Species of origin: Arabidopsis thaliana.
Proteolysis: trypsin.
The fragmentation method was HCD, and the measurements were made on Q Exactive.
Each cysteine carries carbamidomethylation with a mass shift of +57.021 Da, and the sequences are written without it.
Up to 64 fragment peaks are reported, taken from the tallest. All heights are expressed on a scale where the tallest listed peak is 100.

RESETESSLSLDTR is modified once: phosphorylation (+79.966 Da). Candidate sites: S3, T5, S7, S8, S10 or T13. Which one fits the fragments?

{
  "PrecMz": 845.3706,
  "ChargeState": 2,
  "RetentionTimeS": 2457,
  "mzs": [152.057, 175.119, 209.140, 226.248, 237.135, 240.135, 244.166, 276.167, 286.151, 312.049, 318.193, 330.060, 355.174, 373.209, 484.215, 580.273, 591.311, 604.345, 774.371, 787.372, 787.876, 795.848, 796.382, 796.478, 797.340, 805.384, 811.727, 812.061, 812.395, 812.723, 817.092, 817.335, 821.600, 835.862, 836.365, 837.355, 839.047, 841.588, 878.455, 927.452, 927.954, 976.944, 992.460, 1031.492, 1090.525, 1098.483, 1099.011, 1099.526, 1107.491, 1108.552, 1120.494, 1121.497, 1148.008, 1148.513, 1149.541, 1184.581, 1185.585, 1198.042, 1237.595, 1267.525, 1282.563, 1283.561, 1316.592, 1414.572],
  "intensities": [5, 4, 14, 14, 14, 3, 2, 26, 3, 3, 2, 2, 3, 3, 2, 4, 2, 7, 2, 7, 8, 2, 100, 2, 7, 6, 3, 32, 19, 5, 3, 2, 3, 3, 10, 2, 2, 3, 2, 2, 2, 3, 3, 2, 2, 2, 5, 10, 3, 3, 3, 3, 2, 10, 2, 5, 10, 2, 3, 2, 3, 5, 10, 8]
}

S3 carries the modification: RES(+79.97)ETESSLSLDTR. S3, not T5, is consistent with y10 at 1108.552 and y11 at 1237.595. Agreement with y8 at 878.455, y10 at 1108.552 and y11 at 1237.595 is found for S3 but not for S7. S3 fits y8 at 878.455, y10 at 1108.552 and y11 at 1237.595; the alternative, S8, fails to.

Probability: 99%
Peak annotations: y1 at 175.119, y2 at 276.167, b2 at 286.151, b3-98 at 355.174, b4-98 at 484.215, y5 at 591.311, precursor-98(2+) at 796.382, precursor-18(2+) at 836.365, y8 at 878.455, y10 at 1108.552, y11 at 1237.595, b12-98 at 1316.592, b12 at 1414.572